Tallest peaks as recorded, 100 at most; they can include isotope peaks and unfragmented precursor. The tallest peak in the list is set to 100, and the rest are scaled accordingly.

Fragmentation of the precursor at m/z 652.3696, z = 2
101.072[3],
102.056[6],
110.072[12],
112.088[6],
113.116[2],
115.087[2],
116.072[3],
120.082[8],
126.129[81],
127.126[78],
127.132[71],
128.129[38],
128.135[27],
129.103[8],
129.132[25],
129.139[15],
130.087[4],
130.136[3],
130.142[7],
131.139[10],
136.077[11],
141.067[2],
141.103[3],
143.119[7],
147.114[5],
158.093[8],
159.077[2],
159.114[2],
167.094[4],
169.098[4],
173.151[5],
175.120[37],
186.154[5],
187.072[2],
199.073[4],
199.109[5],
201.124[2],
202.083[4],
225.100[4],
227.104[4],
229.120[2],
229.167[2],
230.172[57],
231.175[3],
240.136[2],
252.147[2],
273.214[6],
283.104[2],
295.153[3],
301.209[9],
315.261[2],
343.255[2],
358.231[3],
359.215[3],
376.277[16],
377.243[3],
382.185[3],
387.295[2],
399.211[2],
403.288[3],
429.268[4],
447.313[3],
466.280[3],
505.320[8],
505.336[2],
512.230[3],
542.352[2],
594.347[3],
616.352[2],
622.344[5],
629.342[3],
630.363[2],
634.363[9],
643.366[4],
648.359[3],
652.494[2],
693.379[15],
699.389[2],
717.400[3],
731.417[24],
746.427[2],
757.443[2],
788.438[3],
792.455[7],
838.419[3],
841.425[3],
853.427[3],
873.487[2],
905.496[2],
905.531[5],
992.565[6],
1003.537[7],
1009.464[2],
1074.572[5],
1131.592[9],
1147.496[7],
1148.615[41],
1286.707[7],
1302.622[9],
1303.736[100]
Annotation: 110.072 imm(H), 112.088 imm(R-17), 126.129 reporter ion, 127.126 reporter ion, 127.132 reporter ion, 128.129 reporter ion, 128.135 reporter ion, 129.132 reporter ion, 129.139 reporter ion, 130.136 reporter ion, 130.142 reporter ion, 131.139 reporter ion, 136.077 imm(Y), 158.093 y1-17, 175.120 y1, 230.172 intact tag, 231.175 intact tag+i, 273.214 a1, 295.153 y2-17, 301.209 b1, 358.231 b2, 382.185 y3-17, 399.211 y3, 594.347 a4, 622.344 b4, 643.366 prec-18^2, 693.379 b5, 792.455 b6, 905.531 b7, 992.565 b8, 1003.537 y9, 1303.736 prec
Ranking:
- [TMT6plex]-AGYTAVISHR [0.99]
Mods: a TMT 6/10/11-plex tag on the N-terminus | Elemental formula: C55[13C]4H95N16[15N]O16 | Intensity explained: 68% | Backbone bonds with an ion: 8 of 9 | Protein: Enolase (eno, Q0KCE2) | Location: 359-368 | Protein's organism: Cupriavidus necator

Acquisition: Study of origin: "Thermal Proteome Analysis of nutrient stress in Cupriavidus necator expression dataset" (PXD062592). This one is from Cupriavidus necator H16. The sample: strain: H16; material: cells. Digestion was done with trypsin. Acquisition instrument: Q Exactive. Processing: isotope clusters collapsed and converted to charge 1; other peaks left as measured.